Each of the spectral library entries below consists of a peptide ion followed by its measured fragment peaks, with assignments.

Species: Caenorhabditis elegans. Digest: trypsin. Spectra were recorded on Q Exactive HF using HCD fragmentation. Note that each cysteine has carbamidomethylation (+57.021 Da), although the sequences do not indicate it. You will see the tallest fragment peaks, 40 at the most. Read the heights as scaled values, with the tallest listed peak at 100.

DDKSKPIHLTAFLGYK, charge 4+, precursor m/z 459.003
129.102 98 y1-H2O
130.086 44 y1-NH3
136.076 57 immonium Y
147.113 65 y1
157.133 7
166.061 10
183.149 6
185.056 8
185.129 6
193.097 30
209.104 9
226.118 8
233.164 11
235.119 23
237.123 53
251.150 11 internal IH
310.176 23 y2
348.202 6 internal PIH
367.197 100 y3
379.209 7 b10+++
428.177 6 b4-H2O
446.192 8 b4
452.237 6 b8-H2O++
461.239 17 b8++
480.282 53 y4
490.289 12
503.788 8
517.786 13 b9++
546.309 8
559.304 15 b10-H2O++
568.310 12 b10++
589.829 6
594.822 20 b11-H2O++
603.828 40 b11++
627.350 16 y5
663.362 7
677.353 12
698.389 12 y6
848.507 6
1034.582 6
Assignment confidence: 99%

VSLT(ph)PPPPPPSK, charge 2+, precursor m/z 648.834
129.103 55 y1-H2O
153.886 20
159.113 25 a2
180.102 75
187.108 30 b2
197.129 33
226.155 21
244.166 67
383.227 30 b4-H3PO4
428.250 38 y4
450.251 22 y9-H3PO4++
525.307 30 y5
599.835 25 precursor-H3PO4++
622.352 100 y6
719.405 33 y7
Assignment confidence: 98%

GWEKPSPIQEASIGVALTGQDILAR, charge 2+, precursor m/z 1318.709
228.906 10
240.134 59
244.108 76 b2
373.152 19 b3
472.325 19 y4
685.332 14 b6
772.428 15 y7
873.472 13 y8
895.469 12 b8
986.559 13 y9
1057.604 38 y10
1133.131 19
1213.690 51 y12
1214.676 14
1326.798 12 y13
1413.832 14 y14
1484.839 14 y15
1647.869 13
1741.938 13 y17
1952.112 38 y19
1953.091 44
2136.174 100 y21
Assignment confidence: 99%